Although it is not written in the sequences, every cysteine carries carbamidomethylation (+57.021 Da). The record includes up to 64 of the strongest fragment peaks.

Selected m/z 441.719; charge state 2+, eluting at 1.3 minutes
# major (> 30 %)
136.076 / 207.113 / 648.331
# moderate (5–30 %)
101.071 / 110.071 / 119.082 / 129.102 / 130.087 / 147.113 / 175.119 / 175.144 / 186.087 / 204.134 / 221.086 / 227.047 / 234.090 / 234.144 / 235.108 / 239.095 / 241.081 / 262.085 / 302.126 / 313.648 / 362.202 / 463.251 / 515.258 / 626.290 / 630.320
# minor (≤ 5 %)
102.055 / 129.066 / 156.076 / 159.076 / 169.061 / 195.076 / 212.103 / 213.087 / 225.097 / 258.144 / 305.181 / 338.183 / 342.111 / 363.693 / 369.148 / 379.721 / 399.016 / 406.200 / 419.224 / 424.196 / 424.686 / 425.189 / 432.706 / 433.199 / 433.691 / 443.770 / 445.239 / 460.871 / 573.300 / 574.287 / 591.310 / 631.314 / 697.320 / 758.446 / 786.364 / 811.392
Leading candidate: AYGQTGTGK
Estimated confidence: 99%
Close rivals: none
Elemental formula: C37H59N11O14
Matched intensity: 62%
Bond coverage: 8 of 8
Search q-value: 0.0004
Measured neutral mass: 881.423 Da
Cleavage: one end was not made by the enzyme
Residues the ladder does not order: none
Ion assignments: 136.076 immonium Y; 207.113 a2; 648.331 y7; 129.102 y1-H2O; 463.251 y5; 147.113 y1; 235.108 b2; 101.071 immonium Q; 362.202 y4; 204.134 y2; 130.087 y1-NH3; 186.087 int(GQ); 630.320 y7-H2O; 305.181 y3; 574.287 y6-NH3; 811.392 y8; 159.076 int(TG); 591.310 y6; 406.200 y8++; 573.300 y6-H2O; 445.239 y5-H2O

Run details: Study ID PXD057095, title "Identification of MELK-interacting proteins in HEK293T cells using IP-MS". In terms of species, the sample is from Homo sapiens. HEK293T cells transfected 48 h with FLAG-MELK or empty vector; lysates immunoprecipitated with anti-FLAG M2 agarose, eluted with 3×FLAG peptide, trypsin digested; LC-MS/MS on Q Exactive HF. Conditions of this sample: strain: HEK293T; material: cell lysate; extract: anti-FLAG immunoprecipitate, 3×FLAG peptide eluate; time: 48 h after transfection. The peptides result from digestion with trypsin. The instrument in this experiment was Q Exactive HF; ions were fragmented by HCD.